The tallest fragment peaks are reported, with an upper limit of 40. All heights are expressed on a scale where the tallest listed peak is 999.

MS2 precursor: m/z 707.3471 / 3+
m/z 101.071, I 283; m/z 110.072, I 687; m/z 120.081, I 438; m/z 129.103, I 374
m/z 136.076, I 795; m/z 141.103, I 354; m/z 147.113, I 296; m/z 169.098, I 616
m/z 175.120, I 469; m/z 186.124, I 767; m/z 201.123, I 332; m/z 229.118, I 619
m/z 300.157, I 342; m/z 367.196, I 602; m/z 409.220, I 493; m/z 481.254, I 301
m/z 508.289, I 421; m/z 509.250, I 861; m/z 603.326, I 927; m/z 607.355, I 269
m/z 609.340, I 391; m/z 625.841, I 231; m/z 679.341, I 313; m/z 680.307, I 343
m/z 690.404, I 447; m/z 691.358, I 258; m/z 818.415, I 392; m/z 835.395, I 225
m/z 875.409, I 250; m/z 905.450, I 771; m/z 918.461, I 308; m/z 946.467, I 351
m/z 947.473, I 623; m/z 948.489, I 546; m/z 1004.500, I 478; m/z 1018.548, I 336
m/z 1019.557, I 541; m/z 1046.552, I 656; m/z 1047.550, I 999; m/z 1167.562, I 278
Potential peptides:
1. LDAAM[Oxidation]AGH[Carbamidomethyl]IYVSGSAPSFPR: 35%
2. another sequence or form: 65%
Marked peaks:
m/z 175.120: y1
m/z 603.326: y5
m/z 818.415: y8
m/z 905.450: y9
m/z 1004.500: y10
m/z 1167.562: y11
m/z 875.409: y16++
m/z 946.467: y18++
m/z 229.118: b2
m/z 300.157: b3
m/z 201.123: a2
m/z 110.072: H immonium
m/z 120.081: F immonium
m/z 136.076: Y immonium

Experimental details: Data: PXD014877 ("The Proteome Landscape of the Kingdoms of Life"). A survey of the proteomes of about 100 taxonomically diverse organisms from all kingdoms of life (bacteria, archaea, protists, fungi, plants, animals), measured with one standardized workflow using a microstructured chromatography column. Eukaryotic digests were split into 8 high-pH reversed-phase fractions, while prokaryotes were measured as single runs. The data are used to compare proteome composition across species and to train peptide property prediction. Conditions of this sample: organism: Gallus gallus; fraction: high-pH fraction 7. The enzyme used for digestion was trypsin. Acquisition: HCD on Q Exactive.